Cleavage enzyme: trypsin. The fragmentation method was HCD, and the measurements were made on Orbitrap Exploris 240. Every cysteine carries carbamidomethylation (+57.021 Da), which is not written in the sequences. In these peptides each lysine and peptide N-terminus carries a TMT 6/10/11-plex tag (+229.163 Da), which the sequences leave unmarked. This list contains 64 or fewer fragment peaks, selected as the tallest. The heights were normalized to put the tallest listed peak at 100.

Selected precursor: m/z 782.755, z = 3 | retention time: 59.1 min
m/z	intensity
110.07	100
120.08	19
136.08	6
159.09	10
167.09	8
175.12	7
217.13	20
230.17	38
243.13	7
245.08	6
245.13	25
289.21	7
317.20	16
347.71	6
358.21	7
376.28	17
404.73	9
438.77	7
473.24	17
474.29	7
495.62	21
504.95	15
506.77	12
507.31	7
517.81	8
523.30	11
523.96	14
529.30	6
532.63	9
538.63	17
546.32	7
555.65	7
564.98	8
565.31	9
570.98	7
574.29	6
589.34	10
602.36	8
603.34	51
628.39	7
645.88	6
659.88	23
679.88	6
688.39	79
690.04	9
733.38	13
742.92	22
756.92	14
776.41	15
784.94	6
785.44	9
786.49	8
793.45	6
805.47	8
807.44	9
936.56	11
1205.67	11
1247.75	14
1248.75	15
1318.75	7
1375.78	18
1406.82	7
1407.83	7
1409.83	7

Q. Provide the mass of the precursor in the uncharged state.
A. 2345.243 Da. Working: subtract the proton mass 1.00728 from the m/z, then multiply by 3.

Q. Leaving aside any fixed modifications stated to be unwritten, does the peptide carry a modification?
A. Negative.

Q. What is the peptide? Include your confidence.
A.
1. KSMAASGNLGHTPFLDEL - 99%

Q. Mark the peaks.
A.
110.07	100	imm. H
120.08	19	imm. F
136.08	6	?
159.09	10	?
167.09	8	?
175.12	7	?
217.13	20	internal-PF-CO
230.17	38	tag ion
243.13	7	y2-H2O
245.08	6	internal-DE
245.13	25	internal-PF
289.21	7	?
317.20	16	?
347.71	6	?
358.21	7	internal-PFL
376.28	17	?
404.73	9	?
438.77	7	b4++
473.24	17	internal-PFLD
474.29	7	b5++
495.62	21	?
504.95	15	?
506.77	12	?
507.31	7	?
517.81	8	b6++
523.30	11	?
523.96	14	?
529.30	6	?
532.63	9	?
538.63	17	?
546.32	7	b7++
555.65	7	?
564.98	8	?
565.31	9	?
570.98	7	?
574.29	6	?
589.34	10	?
602.36	8	?
603.34	51	b8++
628.39	7	?
645.88	6	?
659.88	23	b9++
679.88	6	b10-NH3++
688.39	79	b10++
690.04	9	?
733.38	13	y6
742.92	22	?
756.92	14	b11++
776.41	15	?
784.94	6	?
785.44	9	?
786.49	8	?
793.45	6	?
805.47	8	?
807.44	9	b12++
936.56	11	?
1205.67	11	b8
1247.75	14	?
1248.75	15	?
1318.75	7	b9
1375.78	18	b10
1406.82	7	?
1407.83	7	?
1409.83	7	?

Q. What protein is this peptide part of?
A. Cytochrome b-c1 complex subunit 2, mitochondrial (Uqcrc2, Q9DB77), residues 436 to 453.

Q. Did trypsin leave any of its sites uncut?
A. 1, C-terminal to K1.

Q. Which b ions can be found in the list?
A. b4, b5, b6, b7, b8, b9, b10, b11 and b12.